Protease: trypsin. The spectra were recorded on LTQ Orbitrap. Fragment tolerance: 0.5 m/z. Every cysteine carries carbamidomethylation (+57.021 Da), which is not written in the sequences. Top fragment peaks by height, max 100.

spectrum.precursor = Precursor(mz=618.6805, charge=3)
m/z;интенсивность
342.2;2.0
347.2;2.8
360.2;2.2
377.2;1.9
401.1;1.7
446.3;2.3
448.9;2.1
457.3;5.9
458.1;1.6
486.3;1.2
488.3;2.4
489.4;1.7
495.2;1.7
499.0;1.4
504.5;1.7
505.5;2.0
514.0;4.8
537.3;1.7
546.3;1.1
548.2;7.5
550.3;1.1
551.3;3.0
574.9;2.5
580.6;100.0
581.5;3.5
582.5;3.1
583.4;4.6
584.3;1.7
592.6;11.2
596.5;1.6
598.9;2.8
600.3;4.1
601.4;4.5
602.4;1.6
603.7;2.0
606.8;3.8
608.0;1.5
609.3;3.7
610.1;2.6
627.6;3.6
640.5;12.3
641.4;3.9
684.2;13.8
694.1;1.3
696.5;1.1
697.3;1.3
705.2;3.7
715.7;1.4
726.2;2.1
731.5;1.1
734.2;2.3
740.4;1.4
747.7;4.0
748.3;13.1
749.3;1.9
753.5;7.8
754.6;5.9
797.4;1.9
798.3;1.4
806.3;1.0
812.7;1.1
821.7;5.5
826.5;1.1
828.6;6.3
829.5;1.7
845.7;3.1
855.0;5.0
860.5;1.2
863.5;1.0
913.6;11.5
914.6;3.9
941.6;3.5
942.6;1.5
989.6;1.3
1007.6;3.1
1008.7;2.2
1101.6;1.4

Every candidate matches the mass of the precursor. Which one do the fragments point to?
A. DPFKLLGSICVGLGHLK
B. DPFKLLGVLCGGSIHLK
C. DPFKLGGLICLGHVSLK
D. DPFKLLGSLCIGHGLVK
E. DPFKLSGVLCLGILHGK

(C)

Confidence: 99%
Labelled peaks:
m/z 347.2: y3 +SLK
m/z 446.3: y4 +V
m/z 640.5: y6 +GH
m/z 753.5: y7 +L
m/z 913.6: y8 +C
m/z 457.3: y8++
m/z 514.0: y9++ +I
m/z 684.2: y13++
m/z 748.3: y14++ +K
m/z 821.7: y15++ +F
m/z 580.6: y16+++ +P
m/z 360.2: b3 +DPF
m/z 488.3: b4 +K
m/z 601.4: b5 +L
m/z 828.6: b8 +GGL
m/z 941.6: b9 +I
m/z 551.3: b10++ +C
m/z 602.4: b5 isotope
m/z 829.5: b8 isotope
m/z 914.6: y8 isotope
m/z 942.6: b9 isotope